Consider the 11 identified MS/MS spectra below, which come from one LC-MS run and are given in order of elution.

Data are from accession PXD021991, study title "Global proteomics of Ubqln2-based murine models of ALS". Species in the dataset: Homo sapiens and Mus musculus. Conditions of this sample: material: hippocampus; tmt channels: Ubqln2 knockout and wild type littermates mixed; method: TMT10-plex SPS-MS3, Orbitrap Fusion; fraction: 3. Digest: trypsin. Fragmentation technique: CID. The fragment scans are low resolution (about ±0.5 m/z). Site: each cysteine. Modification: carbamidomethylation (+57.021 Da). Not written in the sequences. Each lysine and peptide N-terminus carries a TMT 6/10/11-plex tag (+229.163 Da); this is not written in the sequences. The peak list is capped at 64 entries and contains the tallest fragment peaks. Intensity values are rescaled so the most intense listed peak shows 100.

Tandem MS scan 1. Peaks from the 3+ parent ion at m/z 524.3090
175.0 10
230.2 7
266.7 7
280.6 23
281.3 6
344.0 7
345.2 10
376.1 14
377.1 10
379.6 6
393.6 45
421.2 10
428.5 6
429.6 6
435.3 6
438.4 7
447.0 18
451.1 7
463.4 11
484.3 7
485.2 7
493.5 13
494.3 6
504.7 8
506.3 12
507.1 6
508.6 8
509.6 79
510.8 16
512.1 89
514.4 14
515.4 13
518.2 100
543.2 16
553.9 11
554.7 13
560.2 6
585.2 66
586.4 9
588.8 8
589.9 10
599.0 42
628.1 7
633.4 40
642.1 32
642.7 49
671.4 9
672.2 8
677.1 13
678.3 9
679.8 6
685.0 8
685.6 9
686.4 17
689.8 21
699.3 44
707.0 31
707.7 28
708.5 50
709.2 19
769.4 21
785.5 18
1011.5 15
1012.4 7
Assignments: y1 (175.0); y5 (585.2); y6 (686.4); y6 2+ (344.0); y7 (785.5); y9 (1011.5); y9 2+ (506.3); y11 2+ (628.1); b3 (560.2); b3 2+ (280.6); b7 2+ (493.5); b9 2+ (599.0); b10 2+ (642.7); b11 2+ (699.3); b3-NH3 (543.2); b5-NH3 (769.4); b9-H2O 2+ (589.9); b10-H2O 2+ (633.4); b11-H2O 2+ (689.8); a2 (376.1); y7 2+ or b5 2+ (393.6); parent-H2O 3+ (518.2); y9 M+1 (1012.4)
ID: SSRPEVTPISLR
Reliability: secure
Also possible: -

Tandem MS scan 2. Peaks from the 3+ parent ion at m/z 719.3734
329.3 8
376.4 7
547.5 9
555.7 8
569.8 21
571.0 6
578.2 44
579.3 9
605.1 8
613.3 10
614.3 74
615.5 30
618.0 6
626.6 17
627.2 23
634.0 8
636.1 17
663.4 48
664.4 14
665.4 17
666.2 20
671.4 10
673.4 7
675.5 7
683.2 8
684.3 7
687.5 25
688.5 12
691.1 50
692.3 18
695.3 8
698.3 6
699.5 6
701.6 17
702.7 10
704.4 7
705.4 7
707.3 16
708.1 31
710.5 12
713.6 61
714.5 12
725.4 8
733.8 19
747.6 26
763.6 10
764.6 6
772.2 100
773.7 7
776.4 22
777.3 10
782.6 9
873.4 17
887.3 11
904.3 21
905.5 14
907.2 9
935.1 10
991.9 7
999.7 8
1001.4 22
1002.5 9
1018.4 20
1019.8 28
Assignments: y6 (663.4); y7 (776.4); y8 (904.3); y9 (1018.4); y10 2+ (578.2); b1 (329.3); b4 (614.3); b7 (873.4); b8 (1001.4); b10 2+ (627.2); b11 2+ (691.1); b12 2+ (747.6); b16 2+ (935.1); b10-H2O 2+ (618.0); b6 or y14 2+ (772.2); parent-H2O 3+ (713.6); b4 M+1 (615.5); y6 M+1 (664.4); y7 M+1 (777.3); y8 M+1 (905.5); b8 M+1 (1002.5)
ID: VAVDTGTQHNQISAGCLR
Reliability: secure
Also possible: -

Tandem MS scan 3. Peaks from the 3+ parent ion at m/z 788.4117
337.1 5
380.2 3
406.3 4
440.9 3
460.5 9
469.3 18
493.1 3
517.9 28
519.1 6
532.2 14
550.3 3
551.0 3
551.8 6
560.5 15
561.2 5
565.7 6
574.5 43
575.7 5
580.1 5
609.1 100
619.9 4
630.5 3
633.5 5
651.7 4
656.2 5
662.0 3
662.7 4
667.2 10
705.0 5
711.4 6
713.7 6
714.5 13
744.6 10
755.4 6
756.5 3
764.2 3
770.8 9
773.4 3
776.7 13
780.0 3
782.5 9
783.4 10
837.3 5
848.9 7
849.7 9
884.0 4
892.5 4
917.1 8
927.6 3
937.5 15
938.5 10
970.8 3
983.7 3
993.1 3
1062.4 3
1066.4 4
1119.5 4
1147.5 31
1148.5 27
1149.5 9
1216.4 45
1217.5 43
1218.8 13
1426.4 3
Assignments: y5 (493.1); y6 (580.1); y7 (667.2); y9 (837.3); y11 (1062.4); y12 2+ (560.5); y13 (1216.4); y13 2+ (609.1); b4 (532.2); b7 (783.4); b9 (937.5); b9 2+ (469.3); b10 2+ (517.9); b11 (1147.5); b11 2+ (574.5); b17 2+ (848.9); b18 2+ (892.5); b9 M+1 (938.5); b11 M+1 (1148.5)
ID: STGGPPGPGPLPGPQGLSSSSGSR
Reliability: secure
Also possible: -

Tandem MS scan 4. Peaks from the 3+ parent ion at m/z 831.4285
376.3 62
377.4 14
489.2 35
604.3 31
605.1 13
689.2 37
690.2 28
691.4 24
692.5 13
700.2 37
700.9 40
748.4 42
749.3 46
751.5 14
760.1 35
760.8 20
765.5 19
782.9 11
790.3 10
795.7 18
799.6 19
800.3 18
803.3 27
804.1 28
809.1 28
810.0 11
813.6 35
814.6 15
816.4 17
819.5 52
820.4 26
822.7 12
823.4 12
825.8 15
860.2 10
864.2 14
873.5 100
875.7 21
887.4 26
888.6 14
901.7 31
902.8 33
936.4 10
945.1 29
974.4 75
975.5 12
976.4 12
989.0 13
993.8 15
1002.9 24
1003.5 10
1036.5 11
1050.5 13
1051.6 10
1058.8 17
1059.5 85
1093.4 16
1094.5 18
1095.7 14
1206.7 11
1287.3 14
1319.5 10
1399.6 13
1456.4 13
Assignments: y1 (376.3); y3 (604.3); y5 (748.4); y6 (819.5); y8 (1036.5); y9 (1093.4); y10 (1206.7); y13 2+ (760.1); y14 2+ (803.3); y16 2+ (902.8); b5 (689.2); b7 (887.4); b8 (974.4); b12 (1399.6); b12 2+ (700.2); b14 2+ (809.1); b17 2+ (901.7); b18 2+ (945.1); b19 2+ (1002.9); b20 2+ (1058.8); y2 or a3 (489.2); y1 M+1 (377.4); y6 M+1 (820.4); b7 M+1 (888.6); b8 M+1 (975.5)
ID: SSLGDPTSPSQLGCGAGSDLK
Reliability: secure
Also possible: -

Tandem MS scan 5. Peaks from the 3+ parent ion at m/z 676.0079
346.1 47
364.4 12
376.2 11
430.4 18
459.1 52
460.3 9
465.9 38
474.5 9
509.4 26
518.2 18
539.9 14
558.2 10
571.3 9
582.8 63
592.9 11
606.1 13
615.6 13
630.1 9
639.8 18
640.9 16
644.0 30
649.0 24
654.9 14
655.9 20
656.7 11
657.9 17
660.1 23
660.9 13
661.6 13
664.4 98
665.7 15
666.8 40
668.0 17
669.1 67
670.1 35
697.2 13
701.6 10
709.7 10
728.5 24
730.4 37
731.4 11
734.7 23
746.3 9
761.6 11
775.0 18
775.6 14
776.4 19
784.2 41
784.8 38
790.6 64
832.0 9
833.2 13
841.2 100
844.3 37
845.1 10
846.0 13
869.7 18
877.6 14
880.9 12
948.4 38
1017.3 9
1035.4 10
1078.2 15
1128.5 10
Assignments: y3 (346.1); y4 (459.1); y5 (558.2); y7 (730.4); y8 (844.3); y10 2+ (539.9); b4 (606.1); b8 (948.4); b9 (1035.4); b9 2+ (518.2); b11 2+ (649.0); b13 2+ (734.7); b14 2+ (784.2); b15 2+ (841.2); b10-H2O 2+ (582.8); b15-H2O 2+ (832.0); a2 (376.2); y4 M+1 (460.3); y7 M+1 (731.4)
ID: SSSDALSASFNGDVLGNR
Reliability: secure
Also possible: -

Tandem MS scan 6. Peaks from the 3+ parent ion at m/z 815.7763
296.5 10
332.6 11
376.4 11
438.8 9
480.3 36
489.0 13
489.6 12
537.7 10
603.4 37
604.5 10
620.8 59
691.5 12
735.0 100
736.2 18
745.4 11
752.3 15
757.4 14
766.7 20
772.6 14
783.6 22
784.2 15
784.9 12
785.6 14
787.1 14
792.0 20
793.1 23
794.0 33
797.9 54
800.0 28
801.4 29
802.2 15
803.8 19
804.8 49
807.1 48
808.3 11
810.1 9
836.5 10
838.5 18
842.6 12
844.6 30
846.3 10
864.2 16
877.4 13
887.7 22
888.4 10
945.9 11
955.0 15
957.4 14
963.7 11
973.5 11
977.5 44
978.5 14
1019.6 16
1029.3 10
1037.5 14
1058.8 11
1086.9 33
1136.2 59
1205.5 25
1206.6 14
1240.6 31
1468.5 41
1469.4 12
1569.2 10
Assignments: y6 (757.4); y7 (844.6); y8 (957.4); y11 (1240.6); y11 2+ (620.8); y13 (1468.5); y13 2+ (735.0); y14 2+ (785.6); b4 2+ (332.6); b6 2+ (438.8); b7 (977.5); b8 2+ (537.7); b9 (1205.5); b9 2+ (603.4); b13 2+ (801.4); b16 2+ (973.5); b17 2+ (1037.5); b18 2+ (1086.9); b19 2+ (1136.2); b5-H2O or b12 2+ (745.4); b7 M+1 (978.5); b9 M+1 (1206.6); y13 M+1 (1469.4)
ID: HPEAVLTPMPEGLSQQQVVR
Reliability: secure
Also possible: -

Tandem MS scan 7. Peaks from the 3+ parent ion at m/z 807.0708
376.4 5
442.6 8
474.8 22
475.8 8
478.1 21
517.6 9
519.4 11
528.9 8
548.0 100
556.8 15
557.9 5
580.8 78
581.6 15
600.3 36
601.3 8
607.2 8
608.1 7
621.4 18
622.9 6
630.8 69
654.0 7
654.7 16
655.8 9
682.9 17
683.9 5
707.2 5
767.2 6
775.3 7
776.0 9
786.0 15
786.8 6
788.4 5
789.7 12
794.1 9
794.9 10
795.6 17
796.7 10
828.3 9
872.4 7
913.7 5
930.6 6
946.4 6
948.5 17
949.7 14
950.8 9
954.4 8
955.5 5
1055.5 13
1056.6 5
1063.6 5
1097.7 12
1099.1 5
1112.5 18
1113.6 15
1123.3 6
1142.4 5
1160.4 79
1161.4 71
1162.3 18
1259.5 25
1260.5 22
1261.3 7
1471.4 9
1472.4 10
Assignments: y6 (707.2); y9 2+ (474.8); y11 (1160.4); y11 2+ (580.8); y12 2+ (654.7); y13 2+ (682.9); b4 (600.3); b8 (954.4); b9 (1055.5); b10 (1112.5); b10 2+ (556.8); b11 (1259.5); b11 2+ (630.8); y11-H2O (1142.4); y16-H2O 2+ (788.4); b11-H2O 2+ (621.4); b14-H2O 2+ (776.0); b4 M+1 (601.3); b8 M+1 (955.5); b9 M+1 (1056.6); b10 M+1 (1113.6); y11 M+1 (1161.4); b11 M+1 (1260.5)
ID: GSLIPEGATGFPDPGSTSENTR
Reliability: probable
Also possible: -

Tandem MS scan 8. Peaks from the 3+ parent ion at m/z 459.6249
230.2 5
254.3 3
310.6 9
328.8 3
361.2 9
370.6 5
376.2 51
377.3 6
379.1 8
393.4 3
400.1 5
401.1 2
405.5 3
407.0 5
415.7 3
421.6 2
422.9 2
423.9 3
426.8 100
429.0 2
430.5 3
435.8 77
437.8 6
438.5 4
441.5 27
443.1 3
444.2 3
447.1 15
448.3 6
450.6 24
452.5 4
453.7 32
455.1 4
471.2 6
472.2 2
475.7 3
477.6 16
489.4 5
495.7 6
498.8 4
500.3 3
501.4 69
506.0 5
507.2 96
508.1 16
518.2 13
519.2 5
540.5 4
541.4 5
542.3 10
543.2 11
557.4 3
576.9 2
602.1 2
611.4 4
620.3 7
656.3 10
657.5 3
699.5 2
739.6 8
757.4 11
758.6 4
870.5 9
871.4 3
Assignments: y1 (376.2); y2 (507.2); y3 (620.3); y3 2+ (310.6); y4 2+ (361.2); b3 (557.4); b4 (656.3); b5 (757.4); b6 (870.5); b6 2+ (435.8); b7 2+ (501.4); b6-H2O 2+ (426.8); parent-H2O 3+ (453.7); y1 M+1 (377.3); y2 M+1 (508.1); b6 M+1 (871.4)
ID: EVVVTLMK
Reliability: probable
Also possible: -

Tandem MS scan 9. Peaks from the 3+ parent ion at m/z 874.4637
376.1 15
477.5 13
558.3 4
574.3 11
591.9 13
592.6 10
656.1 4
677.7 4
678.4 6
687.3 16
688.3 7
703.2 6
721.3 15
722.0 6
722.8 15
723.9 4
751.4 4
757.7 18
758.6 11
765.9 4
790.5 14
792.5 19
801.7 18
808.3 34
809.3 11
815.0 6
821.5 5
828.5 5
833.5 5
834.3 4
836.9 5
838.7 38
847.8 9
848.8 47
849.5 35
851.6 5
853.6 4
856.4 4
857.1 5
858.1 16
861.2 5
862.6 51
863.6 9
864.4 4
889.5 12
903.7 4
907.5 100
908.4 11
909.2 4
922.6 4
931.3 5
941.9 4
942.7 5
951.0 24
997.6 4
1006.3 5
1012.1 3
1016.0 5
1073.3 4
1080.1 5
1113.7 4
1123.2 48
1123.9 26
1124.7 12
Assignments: y1 (376.1); y4 (721.3); y5 (808.3); b3 (558.3); b4 (687.3); b12 2+ (722.8); b13 2+ (757.7); b14 2+ (801.7); b15 2+ (858.1); b17 2+ (951.0); b20 2+ (1123.2); y3-H2O (574.3); y4-H2O (703.2); y6-H2O (889.5); b14-H2O 2+ (792.5); b15-H2O 2+ (848.8); y6 or b16 2+ (907.5); b4 M+1 (688.3); y5 M+1 (809.3)
ID: TVQEPPGSM(+15.99)SIAASLVSEDTK
Reliability: probable
Also possible: -

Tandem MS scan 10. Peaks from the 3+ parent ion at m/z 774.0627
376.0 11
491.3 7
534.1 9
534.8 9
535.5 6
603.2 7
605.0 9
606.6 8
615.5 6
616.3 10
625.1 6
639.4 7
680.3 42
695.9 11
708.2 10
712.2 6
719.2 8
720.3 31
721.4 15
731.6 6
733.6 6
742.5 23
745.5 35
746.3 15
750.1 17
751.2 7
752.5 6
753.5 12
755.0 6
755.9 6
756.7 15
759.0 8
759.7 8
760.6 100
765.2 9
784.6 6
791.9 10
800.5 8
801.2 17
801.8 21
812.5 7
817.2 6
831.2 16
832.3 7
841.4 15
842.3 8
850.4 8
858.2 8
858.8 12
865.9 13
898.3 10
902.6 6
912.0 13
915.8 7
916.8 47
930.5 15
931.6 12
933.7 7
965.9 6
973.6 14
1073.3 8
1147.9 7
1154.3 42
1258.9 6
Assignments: y1 (376.0); y2 (491.3); y5 (760.6); y6 (831.2); y10 2+ (695.9); y11 2+ (752.5); y12 2+ (801.2); y13 2+ (858.8); b4 (720.3); b5 (817.2); b6 (930.5); b9 2+ (680.3); b10 2+ (745.5); y12-H2O 2+ (791.9); b4 M+1 (721.4); y6 M+1 (832.3)
ID: FIDDPIHYQMAPGDDK
Reliability: secure
Also possible: -

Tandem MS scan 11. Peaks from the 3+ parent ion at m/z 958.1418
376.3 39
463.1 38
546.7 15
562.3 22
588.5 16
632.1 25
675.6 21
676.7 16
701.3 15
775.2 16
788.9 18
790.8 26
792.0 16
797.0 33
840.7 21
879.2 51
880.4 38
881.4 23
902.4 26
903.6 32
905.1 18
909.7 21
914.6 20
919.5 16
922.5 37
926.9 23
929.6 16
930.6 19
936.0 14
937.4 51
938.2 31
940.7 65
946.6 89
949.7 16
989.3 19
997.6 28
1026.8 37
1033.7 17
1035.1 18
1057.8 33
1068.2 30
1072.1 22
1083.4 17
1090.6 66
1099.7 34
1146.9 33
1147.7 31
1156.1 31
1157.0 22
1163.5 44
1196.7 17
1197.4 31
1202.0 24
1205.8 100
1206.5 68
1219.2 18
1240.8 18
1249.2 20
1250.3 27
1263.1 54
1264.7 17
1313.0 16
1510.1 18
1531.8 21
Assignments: y1 (376.3); y2 (463.1); y3 (562.3); y4 (675.6); y9 2+ (632.1); y14 2+ (840.7); y17 2+ (997.6); b6 (879.2); b19 2+ (1099.7); b20 2+ (1156.1); b21 2+ (1205.8); b14-H2O 2+ (797.0); b19-H2O 2+ (1090.6); b20-H2O 2+ (1146.9); b21-H2O 2+ (1196.7); b22 2+ or y22-H2O 2+ (1249.2)
ID: QASSEM(+15.99)PGCTGGTTPDDFILVSK
Reliability: secure
Also possible: -